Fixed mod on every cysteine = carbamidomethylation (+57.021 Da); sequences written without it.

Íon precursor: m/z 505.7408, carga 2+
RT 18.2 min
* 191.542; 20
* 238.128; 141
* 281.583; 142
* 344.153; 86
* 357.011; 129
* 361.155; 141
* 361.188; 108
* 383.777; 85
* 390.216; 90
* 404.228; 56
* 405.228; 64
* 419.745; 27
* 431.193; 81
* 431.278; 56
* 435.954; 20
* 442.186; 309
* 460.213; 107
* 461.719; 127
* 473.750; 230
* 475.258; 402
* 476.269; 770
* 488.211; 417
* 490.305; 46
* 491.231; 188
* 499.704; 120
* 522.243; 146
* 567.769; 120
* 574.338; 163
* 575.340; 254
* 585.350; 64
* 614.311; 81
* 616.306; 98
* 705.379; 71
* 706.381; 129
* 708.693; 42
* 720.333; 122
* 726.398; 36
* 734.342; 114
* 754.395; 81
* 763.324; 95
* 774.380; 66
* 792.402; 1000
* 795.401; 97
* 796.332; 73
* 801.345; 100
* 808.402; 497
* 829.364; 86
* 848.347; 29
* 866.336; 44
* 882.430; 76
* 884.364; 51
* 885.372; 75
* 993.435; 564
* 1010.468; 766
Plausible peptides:
* AMSM(ox)VAGTAR	55%
* AM(ox)SMVAGTAR	35%
The peaks do not settle the modification site.
Organism: Flavobacterium johnsoniae
Fragment ions (first sequence): 361.19 -> y7^2, 404.23 -> y4, 574.34 -> y6, 808.40 -> y8

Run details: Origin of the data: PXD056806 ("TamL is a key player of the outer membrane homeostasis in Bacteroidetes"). The biological material was derived from Flavobacterium johnsoniae. The sample: medium: CYE medium. The protease here was trypsin. Analysis was carried out on timsTOF Pro.